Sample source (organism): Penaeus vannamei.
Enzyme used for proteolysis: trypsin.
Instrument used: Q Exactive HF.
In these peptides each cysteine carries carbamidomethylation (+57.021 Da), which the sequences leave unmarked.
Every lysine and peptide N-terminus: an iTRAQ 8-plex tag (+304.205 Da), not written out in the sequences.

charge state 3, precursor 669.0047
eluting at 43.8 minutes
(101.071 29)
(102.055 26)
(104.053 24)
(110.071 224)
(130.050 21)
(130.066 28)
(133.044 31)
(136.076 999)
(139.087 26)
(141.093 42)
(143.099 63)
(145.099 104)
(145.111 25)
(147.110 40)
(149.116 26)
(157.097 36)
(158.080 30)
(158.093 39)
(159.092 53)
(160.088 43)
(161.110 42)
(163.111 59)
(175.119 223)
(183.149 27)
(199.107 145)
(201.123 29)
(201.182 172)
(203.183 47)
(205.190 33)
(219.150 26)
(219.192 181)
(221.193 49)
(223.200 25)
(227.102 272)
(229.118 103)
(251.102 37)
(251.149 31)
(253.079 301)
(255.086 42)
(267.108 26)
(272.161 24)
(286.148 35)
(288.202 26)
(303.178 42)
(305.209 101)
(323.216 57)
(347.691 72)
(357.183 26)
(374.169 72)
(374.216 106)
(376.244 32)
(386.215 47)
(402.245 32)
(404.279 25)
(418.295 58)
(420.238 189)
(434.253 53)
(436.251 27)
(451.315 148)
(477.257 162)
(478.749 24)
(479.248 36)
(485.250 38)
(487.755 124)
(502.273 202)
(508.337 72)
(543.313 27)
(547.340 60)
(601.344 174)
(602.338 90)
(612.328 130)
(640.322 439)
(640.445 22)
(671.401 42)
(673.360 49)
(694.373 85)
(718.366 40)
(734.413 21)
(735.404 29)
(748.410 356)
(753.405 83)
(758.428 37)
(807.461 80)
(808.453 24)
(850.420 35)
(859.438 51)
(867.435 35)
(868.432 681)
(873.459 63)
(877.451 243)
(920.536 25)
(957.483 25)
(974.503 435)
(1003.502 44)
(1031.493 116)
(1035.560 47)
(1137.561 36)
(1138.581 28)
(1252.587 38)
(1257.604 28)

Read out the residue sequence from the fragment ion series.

At charge 3+, a precursor m/z of 669.0047 gives a neutral mass of 2003.992 Da.

Take water plus a proton (19.018) as the start and read the y series from the C-terminus:
y1 175.119: +156.101 = R
y2 303.178: +128.059 = Q
y3 374.216: +71.038 = A
y4 502.273: +128.057 = Q
y5 601.344: +99.071 = V
y6 748.410: +147.066 = F
y7 877.451: +129.041 = E
y8 974.503: +97.052 = P
y9 1137.561: +163.058 = Y
y10 1252.587: +115.026 = D
From the last y ion up to MH+: 752.41 = an unresolved gap

b ions read from the N-terminal end; the starting point is a proton (1.007):
b1 420.238: +419.231 = D with the terminal +304.21
b2 477.257: +57.019 = G
b3 640.322: +163.065 = Y
b4 753.405: +113.083 = L/I
b5 868.432: +115.027 = D
b6 1031.493: +163.061 = Y
b8 1257.604: +226.111 = a mass that would fit E + P

So the match is DGYIDYPEFVQAQR, and its mass works out to 2003.990 Da. The ladders do not distinguish L from I.

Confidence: 0.99
Fragment ions: 136.076 is imm(Y), 868.432 is b(5), 640.322 is b(3), 974.503 is y(8), 748.410 is y(6), 227.102 is internal PE, 877.451 is y(7), 175.119 is y(1), 502.273 is y(4), 420.238 is b(1), 601.344 is y(5), 477.257 is b(2), 199.107 is internal PE-CO, 612.328 is a(3), 487.755 is y(8)(2+), 1031.493 is b(6), 374.216 is y(3), 229.118 is internal ID, 753.405 is b(4), 374.169 is internal PEF, 859.438 is y(7)-H2O, 1003.502 is a(6), 303.178 is y(2), 158.093 is y(1)-NH3, 485.250 is y(4)-NH3, 1252.587 is y(10), 479.248 is y(8)-NH3(2+), 1137.561 is y(9), 850.420 is b(5)-H2O, 286.148 is y(2)-NH3, 101.071 is imm(Q), 201.123 is internal ID-CO, 735.404 is b(4)-H2O, 1257.604 is b(8), 102.055 is imm(E), 357.183 is y(3)-NH3, 957.483 is y(8)-NH3, 478.749 is y(8)-H2O(2+)
Likely interfering peptide: EIM(ox)LLDVNSYGK (3+, m/z 669.38): 451.315 is y(1), 508.337 is y(2), 547.340 is b(2), 671.401 is y(3), 694.373 is b(3), 758.428 is y(4), 807.461 is b(4), 920.536 is b(5), 1035.560 is b(6)